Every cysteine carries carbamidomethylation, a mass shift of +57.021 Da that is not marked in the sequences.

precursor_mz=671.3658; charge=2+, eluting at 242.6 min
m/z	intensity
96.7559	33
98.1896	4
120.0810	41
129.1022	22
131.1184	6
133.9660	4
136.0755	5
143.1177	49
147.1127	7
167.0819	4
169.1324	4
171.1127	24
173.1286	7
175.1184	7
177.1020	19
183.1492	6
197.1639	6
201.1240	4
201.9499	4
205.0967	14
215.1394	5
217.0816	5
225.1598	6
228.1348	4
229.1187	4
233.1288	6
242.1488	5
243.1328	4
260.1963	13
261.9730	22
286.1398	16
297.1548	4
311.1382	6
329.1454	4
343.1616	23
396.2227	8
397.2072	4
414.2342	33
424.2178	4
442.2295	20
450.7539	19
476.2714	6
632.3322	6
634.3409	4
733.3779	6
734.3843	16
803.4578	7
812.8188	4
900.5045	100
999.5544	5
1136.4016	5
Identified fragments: y1-H2O 129.1022; a2 143.1177; y1 147.1127; b2 171.1127; int(EL-CO) 215.1394; int(SE) 217.0816; b3 228.1348; int(EL) 243.1328; y2 260.1963; int(LGD) 286.1398; b4 343.1616; a5 414.2342; b5-H2O 424.2178; b5 442.2295; y8²⁺ 450.7539; y4 476.2714; y12-NH3²⁺ 634.3409; y7 803.4578; y8 900.5045
Proposed sequence: GLGDVPLVDSELK
Confidence in the match: very high
Next best: n/a
Backbone bonds with an ion: 8 of 12
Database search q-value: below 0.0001
Neutral mass: 1340.717 Da
Order taken from the database: G1-L2, L7-D9, S10-E11

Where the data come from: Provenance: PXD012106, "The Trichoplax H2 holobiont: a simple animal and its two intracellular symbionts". Species sampled: Trichoplax sp. H2. Sample details: material: whole animals. Enzyme used for proteolysis: trypsin. Data were collected with HCD fragmentation on Q Exactive.